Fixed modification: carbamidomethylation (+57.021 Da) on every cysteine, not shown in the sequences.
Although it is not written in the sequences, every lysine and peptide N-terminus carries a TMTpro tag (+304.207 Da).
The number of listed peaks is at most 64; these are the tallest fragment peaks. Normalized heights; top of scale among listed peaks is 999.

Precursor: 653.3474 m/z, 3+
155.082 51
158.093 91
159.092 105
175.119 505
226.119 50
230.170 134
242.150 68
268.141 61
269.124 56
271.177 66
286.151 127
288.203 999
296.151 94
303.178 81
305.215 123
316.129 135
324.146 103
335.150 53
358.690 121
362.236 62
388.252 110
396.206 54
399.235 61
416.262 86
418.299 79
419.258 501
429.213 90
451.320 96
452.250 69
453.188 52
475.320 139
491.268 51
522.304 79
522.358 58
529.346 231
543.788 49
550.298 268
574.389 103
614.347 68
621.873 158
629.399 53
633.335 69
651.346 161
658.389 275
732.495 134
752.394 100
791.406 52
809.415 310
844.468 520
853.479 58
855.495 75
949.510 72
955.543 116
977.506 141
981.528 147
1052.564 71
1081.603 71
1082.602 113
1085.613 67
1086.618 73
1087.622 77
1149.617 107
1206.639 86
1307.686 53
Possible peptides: {"NMTTGPAHWELLQR": "99%"}
Mods: only the fixed ones | Theoretical neutral mass: 1957.0165 Da | Share of listed intensity explained: 60% | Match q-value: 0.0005 | Protein match: Omega-amidase NIT2 (Nit2, Q497B0)
Fragment ions:
155.082: internal GP
158.093: y1-NH3
159.092: imm. W
175.119: y1
226.119: internal GPA
242.150: internal LQ
286.151: y2-NH3
296.151: internal HW-CO
303.178: y2
305.215: whole tag
316.129: internal WE
324.146: internal HW
399.235: y3-NH3
416.262: y3
419.258: b1
429.213: internal WEL
453.188: internal HWE
491.268: y7++
522.304: a2
529.346: y4
550.298: b2
633.335: b3-H2O
651.346: b3
658.389: y5
752.394: b4
791.406: b5-H2O
809.415: b5
844.468: y6
949.510: a7
977.506: b7
981.528: y7
1052.564: y8
1149.617: y9
1206.639: y10
1307.686: y11

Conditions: Species of origin: Rattus norvegicus. Sample details: strain: Wistar (RjHan:WI), male; material: liver; fraction: 1. Proteolysis: trypsin. The mass spectrometer used was Q Exactive HF, with HCD as the fragmentation method.